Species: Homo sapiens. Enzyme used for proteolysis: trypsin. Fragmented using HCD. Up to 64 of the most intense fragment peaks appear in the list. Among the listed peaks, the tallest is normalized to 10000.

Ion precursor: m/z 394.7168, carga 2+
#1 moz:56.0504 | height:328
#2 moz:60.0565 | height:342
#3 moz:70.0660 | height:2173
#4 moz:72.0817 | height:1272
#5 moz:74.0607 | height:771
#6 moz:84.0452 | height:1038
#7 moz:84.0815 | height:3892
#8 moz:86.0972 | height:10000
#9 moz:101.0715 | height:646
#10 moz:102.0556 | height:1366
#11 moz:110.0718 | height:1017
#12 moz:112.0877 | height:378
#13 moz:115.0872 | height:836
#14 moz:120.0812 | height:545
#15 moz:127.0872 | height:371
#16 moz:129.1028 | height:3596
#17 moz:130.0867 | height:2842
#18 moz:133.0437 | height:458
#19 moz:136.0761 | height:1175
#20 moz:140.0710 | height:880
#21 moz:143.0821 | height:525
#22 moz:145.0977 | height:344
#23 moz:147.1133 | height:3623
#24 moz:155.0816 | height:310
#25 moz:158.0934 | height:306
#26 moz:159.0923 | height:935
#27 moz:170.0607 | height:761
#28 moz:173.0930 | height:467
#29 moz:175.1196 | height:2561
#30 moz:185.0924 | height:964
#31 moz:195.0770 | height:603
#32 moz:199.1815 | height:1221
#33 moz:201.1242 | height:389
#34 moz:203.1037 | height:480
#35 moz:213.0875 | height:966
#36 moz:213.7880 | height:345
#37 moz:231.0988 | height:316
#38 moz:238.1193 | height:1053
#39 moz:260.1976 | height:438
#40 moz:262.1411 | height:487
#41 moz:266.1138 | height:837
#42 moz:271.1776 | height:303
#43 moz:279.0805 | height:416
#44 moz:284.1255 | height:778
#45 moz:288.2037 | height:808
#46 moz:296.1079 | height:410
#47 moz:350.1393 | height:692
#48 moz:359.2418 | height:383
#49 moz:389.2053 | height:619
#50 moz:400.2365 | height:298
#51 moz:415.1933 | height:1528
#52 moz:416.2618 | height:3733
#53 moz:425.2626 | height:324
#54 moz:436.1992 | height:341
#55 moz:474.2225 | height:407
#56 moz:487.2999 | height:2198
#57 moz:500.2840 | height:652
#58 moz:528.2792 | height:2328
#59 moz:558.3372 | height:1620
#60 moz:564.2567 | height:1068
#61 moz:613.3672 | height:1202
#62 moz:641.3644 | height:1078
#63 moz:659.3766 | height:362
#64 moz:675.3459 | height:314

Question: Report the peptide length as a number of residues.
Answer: Number of residues: 8.

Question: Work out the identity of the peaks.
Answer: 86.0972 (L/I immonium) | 416.2618 (y4) | 175.1196 (y1) | 487.2999 (y5) | 558.3372 (y6) | 102.0556 (a1) | 84.0452 (E-H2O immonium) | 213.0875 (b2-H2O) | 288.2037 (y2) | 284.1255 (b3-H2O) | 74.0607 (T immonium) | 203.1037 (a2) | 359.2418 (y3) | 112.0877 (R-NH3 immonium) | 231.0988 (b2) | 158.0934 (y1-NH3) | 271.1776 (y2-NH3)

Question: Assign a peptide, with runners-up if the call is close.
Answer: ETAAGALR
Certainty: very high, 99%

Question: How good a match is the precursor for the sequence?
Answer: The expected m/z is 394.7167, making the error +0.3 ppm.

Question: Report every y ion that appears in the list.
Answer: y1, y2, y3, y4, y5 and y6.

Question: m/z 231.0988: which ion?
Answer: The signal at m/z 231.0988 is annotated b2: the first 2 residues (ET), charge 1+.

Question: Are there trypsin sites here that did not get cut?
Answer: The peptide contains none.